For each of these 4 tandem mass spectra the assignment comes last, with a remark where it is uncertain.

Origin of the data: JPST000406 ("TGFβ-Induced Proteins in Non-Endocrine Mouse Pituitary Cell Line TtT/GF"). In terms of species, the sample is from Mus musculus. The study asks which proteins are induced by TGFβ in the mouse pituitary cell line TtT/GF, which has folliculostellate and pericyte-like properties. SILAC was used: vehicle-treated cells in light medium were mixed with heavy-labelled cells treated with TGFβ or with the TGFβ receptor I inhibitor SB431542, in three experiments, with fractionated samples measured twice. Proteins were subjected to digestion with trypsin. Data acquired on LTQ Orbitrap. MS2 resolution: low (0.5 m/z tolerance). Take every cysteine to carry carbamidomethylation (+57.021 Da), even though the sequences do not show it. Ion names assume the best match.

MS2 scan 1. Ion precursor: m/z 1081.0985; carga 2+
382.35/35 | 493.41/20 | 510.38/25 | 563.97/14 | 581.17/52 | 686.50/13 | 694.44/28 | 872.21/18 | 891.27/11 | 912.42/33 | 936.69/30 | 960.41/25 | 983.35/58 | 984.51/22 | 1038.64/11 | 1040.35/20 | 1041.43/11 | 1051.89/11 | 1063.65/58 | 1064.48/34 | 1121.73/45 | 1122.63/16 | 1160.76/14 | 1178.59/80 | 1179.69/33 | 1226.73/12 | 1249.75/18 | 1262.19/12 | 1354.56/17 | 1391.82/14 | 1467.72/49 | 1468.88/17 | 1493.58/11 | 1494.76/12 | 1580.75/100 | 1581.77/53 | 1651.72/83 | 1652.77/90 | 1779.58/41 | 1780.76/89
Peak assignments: y(10) 1038.64 | y(16) 1580.75 | b(6) 581.17 | y(16) isotope 1581.77
Rank 1: (+42.01)-ALPSAVGVLDSAPEKLAQGPAK
Estimated confidence: about even, 45%

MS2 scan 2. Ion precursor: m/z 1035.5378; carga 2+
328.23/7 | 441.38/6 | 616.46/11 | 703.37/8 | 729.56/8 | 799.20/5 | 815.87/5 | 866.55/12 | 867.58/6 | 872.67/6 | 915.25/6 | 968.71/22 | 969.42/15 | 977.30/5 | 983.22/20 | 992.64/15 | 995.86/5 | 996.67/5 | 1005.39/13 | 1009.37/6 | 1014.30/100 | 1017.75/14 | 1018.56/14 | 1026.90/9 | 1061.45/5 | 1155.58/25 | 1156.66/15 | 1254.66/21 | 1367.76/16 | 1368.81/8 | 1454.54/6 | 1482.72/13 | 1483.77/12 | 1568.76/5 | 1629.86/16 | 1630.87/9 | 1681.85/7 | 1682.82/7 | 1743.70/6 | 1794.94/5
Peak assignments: y(5) 616.46 | y(6) 729.56 | y(7) 866.55 | y(9) 1155.58 | y(10) 1254.66 | b(13) 1568.76 | b(14) 1681.85 | b(15) 1794.94 | p-H2O++ 1026.90 | y(7) isotope 867.58 | y(9) isotope 1156.66 | b(14) isotope 1682.82
Rank 1: GQVLFDRVCEHLNLLEK
Estimated confidence: almost certain, 98%
Modified residues: only the fixed ones | Species: Mus musculus | Stretches of unproven order: G1-R7, C9-E10, E16-K17

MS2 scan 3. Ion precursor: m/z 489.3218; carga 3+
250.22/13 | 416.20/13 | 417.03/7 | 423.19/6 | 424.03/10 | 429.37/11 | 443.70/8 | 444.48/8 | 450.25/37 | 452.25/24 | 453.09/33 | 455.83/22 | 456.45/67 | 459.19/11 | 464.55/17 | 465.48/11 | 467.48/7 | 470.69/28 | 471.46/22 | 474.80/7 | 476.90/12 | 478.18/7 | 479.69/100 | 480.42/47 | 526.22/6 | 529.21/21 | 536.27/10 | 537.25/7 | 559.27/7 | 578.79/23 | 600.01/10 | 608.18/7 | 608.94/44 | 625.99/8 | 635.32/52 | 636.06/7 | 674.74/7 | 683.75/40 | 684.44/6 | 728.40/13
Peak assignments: none made
Rank 1: unidentified

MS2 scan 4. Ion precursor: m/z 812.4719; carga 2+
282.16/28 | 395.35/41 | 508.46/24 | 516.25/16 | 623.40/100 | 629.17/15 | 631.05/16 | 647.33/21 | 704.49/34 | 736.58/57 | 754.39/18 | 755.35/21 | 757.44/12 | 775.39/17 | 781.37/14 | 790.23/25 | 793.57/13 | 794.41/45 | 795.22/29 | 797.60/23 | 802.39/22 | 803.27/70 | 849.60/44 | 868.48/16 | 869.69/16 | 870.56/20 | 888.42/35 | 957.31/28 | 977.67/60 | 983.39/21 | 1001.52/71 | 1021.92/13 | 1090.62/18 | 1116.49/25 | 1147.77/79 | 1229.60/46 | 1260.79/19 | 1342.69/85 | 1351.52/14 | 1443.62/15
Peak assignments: none made
Rank 1: unassigned